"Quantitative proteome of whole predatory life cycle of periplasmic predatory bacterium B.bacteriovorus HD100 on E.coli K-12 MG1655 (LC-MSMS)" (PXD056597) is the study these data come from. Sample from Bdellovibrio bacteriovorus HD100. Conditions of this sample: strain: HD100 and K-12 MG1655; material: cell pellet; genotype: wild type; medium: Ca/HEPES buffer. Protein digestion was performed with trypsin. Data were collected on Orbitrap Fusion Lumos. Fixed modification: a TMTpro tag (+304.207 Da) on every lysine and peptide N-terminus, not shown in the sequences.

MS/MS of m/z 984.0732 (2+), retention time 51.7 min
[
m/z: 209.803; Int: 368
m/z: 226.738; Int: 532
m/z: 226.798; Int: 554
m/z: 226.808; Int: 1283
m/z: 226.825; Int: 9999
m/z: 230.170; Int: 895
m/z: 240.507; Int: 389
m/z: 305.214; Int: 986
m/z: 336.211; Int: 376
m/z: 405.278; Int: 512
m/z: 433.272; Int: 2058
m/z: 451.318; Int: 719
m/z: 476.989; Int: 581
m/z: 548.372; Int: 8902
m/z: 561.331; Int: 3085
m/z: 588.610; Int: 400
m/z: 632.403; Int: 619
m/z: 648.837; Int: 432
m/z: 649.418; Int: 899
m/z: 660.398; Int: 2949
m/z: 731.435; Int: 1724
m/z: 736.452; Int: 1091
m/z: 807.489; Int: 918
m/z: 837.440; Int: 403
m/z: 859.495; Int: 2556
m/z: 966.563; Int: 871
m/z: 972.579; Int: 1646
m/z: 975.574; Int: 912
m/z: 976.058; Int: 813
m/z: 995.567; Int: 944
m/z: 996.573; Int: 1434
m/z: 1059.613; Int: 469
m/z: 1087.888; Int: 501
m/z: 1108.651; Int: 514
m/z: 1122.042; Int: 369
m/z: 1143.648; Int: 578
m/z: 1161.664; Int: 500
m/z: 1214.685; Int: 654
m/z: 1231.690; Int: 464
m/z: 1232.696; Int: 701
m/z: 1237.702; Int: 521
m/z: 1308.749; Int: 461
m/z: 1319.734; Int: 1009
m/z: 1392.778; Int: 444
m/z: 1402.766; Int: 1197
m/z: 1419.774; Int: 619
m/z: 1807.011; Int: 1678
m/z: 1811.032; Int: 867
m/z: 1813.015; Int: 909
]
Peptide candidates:
1. QQVAQLSTASTPK [very strong]
PTMs: only the fixed ones
Calculated mass: 1966.1344 Da
Error: -1.3 ppm
Explained intensity: 52%
Bonds covered: 12 of 12
Protein: General secretion pathway protein D (gspD, Q6MMM9)
Organism: Bdellovibrio bacteriovorus
Precursor neutral mass: 1966.132 Da
Residues the ladder does not order: none
Matched peaks: y2 = 548.372, b2 = 561.331, b3 = 660.398, b5 = 859.495, b1 = 433.272, b4 = 731.435, b6 = 972.579, y4 = 736.452, intact tag = 305.214, y7 = 995.567, y5 = 807.489, y3 = 649.418, y1 = 451.318, b9 13C = 1232.696, a3 = 632.403, b11 = 1419.774, y8 = 1108.651, a1 = 405.278, b7 = 1059.613, b9 = 1231.690